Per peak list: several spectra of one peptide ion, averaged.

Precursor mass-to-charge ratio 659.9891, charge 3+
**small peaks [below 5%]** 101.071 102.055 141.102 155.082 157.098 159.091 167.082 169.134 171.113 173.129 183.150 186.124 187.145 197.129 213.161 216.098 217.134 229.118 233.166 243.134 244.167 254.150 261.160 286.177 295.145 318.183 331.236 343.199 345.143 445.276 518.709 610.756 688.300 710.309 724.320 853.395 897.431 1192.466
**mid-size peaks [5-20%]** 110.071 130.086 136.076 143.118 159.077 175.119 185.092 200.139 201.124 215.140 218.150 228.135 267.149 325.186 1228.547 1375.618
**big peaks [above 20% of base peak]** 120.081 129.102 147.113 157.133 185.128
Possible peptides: {"AITGIFFGSDTGNTENIAK with a sodium ion in place of a proton (+21.982 Da); the site is not settled": 0.99}
Protein match: Flavodoxin 1 (fldA, P61949)
Residues: 2-20
Protein's organism: Escherichia coli
Annotated peaks: 120.081 -> imm F, 129.102 -> y1-H2O, 130.086 -> y1-NH3, 143.118 -> GI-CO internal, 147.113 -> y1, 157.133 -> a2, 159.077 -> TG internal, 171.113 -> GI internal, 185.128 -> b2, 187.145 -> IT-CO internal, 197.129 -> IT-H2O internal, 200.139 -> y2-H2O, 201.124 -> y2-NH3, 215.140 -> IT internal, 216.098 -> NT internal, 218.150 -> y2, 228.135 -> NI internal, 233.166 -> IF-CO internal, 261.160 -> IF internal, 267.149 -> FF-CO internal, 286.177 -> b3, 295.145 -> FF internal, 318.183 -> GIF internal, 325.186 -> b4-H2O, 331.236 -> y3, 343.199 -> b4, 445.276 -> y4, 688.300 -> y13++, 897.431 -> y17++, 1228.547 -> y12, 1375.618 -> y13

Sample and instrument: Organism of origin: Escherichia coli. Fragmented using HCD.